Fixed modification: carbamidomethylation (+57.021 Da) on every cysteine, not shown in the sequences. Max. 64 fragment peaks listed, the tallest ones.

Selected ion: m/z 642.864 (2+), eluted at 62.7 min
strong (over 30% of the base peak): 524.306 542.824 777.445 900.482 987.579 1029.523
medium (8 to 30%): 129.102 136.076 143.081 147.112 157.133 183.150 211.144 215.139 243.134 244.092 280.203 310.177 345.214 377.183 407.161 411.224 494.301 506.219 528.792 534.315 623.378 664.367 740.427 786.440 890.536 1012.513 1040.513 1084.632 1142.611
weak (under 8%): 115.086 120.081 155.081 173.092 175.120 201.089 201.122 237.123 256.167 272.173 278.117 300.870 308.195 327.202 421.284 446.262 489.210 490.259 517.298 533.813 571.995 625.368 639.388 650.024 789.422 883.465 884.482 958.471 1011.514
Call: EAPPIIFATPTK
ID confidence: 0.99
Modified residues: none | Elemental formula: C61H97N13O17
Fragment ions:
147.112 → y1
345.214 → y3
446.262 → y4
517.298 → y5
664.367 → y6
777.445 → y7
890.536 → y8
987.579 → y9
494.301 → y9(2+)
1084.632 → y10
542.824 → y10(2+)
201.089 → b2
129.102 → y1-18
327.202 → y3-18
533.813 → y10-18(2+)
534.315 → y10-17(2+)
377.183 → b4-18
490.259 → b5-18
173.092 → a2
308.195 → int. PPI
421.284 → int. PPII
639.388 → int. PPIIFA
120.081 → F immonium
Probable co-eluting peptide: AAIENYVLTYK [z=2] - b2 143.081, b3 256.167, y2 310.177, y3 411.224, y4 524.306, y5 623.378, y6 786.440, y7 900.482, y8 1029.523, y9 1142.611

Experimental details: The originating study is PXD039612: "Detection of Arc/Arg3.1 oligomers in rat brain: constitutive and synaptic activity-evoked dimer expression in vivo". Sample origin: Rattus norvegicus. The peptides result from digestion with trypsin. Instrument: Orbitrap Exploris 480, HCD.